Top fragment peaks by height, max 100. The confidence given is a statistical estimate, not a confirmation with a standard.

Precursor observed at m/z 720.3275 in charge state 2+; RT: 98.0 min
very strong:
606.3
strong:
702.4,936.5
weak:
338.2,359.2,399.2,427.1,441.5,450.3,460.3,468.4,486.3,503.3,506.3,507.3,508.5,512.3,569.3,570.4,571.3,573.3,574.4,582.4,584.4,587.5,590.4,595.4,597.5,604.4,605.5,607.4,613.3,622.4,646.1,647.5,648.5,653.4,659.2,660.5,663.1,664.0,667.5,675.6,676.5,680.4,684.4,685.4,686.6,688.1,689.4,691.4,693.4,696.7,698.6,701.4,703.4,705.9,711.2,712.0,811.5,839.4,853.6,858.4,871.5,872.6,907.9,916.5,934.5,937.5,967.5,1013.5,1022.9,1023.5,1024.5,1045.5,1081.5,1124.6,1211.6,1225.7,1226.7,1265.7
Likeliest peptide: DIPM[Oxidation]NPMC[Propionamide]IYR 0.50
Precursor neutral mass: 1438.640 Da
Peak identities:
853.6  y6
967.5  y7
1211.6  y9
606.3  y9²⁺
684.4  b6
569.3  b5-H2O
570.4  b5-NH3
571.3  b5-NH3 M+1
685.4  b6 M+1

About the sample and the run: Taxon: Homo sapiens. Sample conditions: material: carotid atherosclerotic plaque tissue; clinical group: carotid atherosclerosis; method: SDS-PAGE in-gel tryptic digest, label-free LC-MS/MS; fraction: gel band 9. The peptides come from proteins digested with trypsin. Fragmentation = CID. MS2 resolution: low (0.5 m/z tolerance).